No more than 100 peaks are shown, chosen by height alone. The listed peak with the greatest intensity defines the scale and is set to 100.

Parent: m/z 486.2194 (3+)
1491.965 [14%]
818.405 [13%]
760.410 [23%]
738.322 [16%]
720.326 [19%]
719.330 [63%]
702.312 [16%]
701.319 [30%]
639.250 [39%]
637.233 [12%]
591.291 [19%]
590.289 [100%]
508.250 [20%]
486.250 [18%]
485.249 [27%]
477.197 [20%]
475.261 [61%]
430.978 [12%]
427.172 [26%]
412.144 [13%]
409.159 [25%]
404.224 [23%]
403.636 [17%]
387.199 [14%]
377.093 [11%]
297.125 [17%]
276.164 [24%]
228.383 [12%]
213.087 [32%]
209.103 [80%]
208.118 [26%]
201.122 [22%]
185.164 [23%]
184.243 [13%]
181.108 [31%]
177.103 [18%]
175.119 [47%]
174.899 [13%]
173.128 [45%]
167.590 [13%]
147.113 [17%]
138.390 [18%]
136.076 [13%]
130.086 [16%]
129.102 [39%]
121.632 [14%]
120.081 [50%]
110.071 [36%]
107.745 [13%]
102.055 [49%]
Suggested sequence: HAW(+31.99)PDVEDAQTR
Confidence: strong, 90%
Modifications: dioxidation on W3
Elemental formula: C61H89N19O23
Mass error: -1.0 ppm
Cleavages seen: 9 of 11
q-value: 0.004
Protein: Nephrocystin 3-like N-terminal domain-containing protein (ASPBRDRAFT_162737, A0A1L9U5M6)
Location: 1132-1143
Organism: Aspergillus brasiliensis
Annotated peaks: 102.055 = imm E; 110.071 = imm H; 175.119 = y1+; 181.108 = a2+; 209.103 = b2+; 213.087 = PD internal; 276.164 = y2+; 387.199 = y3-NH3+; 404.224 = y3+; 409.159 = b3-H2O+; 427.172 = b3+; 475.261 = y4+; 590.289 = y5+; 591.291 = y5+ iso1; 639.250 = b5+; 701.319 = y6-H2O+; 719.330 = y6+; 738.322 = b6+; 818.405 = y7+

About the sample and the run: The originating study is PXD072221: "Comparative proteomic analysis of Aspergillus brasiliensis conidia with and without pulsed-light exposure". Sample source (organism): Aspergillus brasiliensis CBS 101740. Recorded for this sample: strain: CBS 101740; material: conidia; treatment: untreated control; dose: 0 J/cm2. Proteolysis: trypsin. Measured on Q Exactive HF.